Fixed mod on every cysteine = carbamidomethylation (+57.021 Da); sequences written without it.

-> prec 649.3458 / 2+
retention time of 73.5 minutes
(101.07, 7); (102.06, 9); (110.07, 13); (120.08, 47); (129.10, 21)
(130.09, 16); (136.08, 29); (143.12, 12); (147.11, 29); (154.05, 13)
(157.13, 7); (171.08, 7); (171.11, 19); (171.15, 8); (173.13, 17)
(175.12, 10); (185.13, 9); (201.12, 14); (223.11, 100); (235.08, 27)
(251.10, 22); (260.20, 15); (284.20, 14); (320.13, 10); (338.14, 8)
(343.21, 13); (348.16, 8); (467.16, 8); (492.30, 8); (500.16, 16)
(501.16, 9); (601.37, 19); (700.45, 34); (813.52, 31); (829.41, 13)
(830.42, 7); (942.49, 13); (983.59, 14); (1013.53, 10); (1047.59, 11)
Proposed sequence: SYSM[+15.9949]IVNNLLK - high
Mods: oxidation on M4
Formula: C57H96N14O18S
Mass error: +1.8 ppm
Matched intensity: 53%
Cleavages seen: 6 of 10
Neutral mass: 1296.677 Da
Order taken from the database: S1-Y2, I5-V6, N7-L9
Annotated peaks: 147.11 = y1, 260.20 = y2, 601.37 = y5, 813.52 = y7, 1047.59 = y9, 251.10 = b2, 338.14 = b3, 129.10 = y1-18, 130.09 = y1-17, 983.59 = y9-64, 320.13 = b3-18, 467.16 = b4-18, 223.11 = a2, 235.08 = internal SM[+15.9949], 348.16 = internal SM[+15.9949]I, 136.08 = imm(Y)

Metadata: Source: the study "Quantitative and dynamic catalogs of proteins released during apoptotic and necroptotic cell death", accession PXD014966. Organism of origin: Homo sapiens. Recorded for this sample: time: 1 h; method: label-free. The protease used was trypsin. Peptide fragmentation: HCD.